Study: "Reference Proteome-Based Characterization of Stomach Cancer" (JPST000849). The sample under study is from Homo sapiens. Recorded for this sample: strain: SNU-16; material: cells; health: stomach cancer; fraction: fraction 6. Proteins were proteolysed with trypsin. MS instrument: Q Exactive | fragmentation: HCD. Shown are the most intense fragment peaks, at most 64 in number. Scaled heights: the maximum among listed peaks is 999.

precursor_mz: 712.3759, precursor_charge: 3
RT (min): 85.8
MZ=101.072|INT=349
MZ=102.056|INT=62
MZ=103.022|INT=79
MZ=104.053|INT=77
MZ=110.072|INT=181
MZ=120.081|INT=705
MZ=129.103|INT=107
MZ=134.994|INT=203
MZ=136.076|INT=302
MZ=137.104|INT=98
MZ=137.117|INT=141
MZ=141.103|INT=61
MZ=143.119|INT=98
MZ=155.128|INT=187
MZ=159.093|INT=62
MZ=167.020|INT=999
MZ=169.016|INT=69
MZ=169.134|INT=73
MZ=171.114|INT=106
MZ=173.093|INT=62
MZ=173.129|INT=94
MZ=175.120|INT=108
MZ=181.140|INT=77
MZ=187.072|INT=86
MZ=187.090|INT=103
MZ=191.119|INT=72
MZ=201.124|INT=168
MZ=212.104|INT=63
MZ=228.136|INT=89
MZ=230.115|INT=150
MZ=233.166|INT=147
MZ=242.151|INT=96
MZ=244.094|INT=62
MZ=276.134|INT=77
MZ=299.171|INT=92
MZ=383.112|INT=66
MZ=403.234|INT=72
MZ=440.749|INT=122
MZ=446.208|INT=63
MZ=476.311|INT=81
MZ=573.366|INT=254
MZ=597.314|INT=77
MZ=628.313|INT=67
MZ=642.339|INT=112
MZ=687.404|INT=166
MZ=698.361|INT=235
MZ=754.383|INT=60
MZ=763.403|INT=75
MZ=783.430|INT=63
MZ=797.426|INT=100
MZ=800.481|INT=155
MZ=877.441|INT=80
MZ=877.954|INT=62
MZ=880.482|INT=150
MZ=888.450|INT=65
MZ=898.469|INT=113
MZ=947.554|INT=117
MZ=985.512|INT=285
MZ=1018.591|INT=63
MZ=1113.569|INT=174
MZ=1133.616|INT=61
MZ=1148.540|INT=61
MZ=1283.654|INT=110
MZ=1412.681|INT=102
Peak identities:
- y1 +K(+8), 155.128
- y4 +HLA, 476.311
- y5 +P, 573.366
- y6 +N, 687.404
- y7 +I, 800.481
- y8 +F, 947.554
- y9 +A, 1018.591
- y10 +D, 1133.616
- b2 +LG, 171.114
- b3 +Q, 299.171
- b4 +M(ox), 446.208
- y1-H2O, 137.117
- b6-H2O, 628.313
- a2, 143.119
- imm Q, 101.072
- imm M, 104.053
- imm H, 110.072
- imm F, 120.081
Best candidate: LGQM(ox)LSIQDDAFINPHLAK(+8), 0.99
Molecular formula: C88[13C]6H151N23[15N]2O29S
Calculated mass: 2134.0972 Da
Error: +4.0 ppm
Intensity explained: 34%
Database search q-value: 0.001
Protein match: Atypical kinase COQ8A, mitochondrial (COQ8A, Q8NI60)
Position in protein: 277-295
Taxon: Homo sapiens
Observed mass: 2134.106 Da
Order not fixed by the main ion series: L1-G2, L5-D9, H16-A18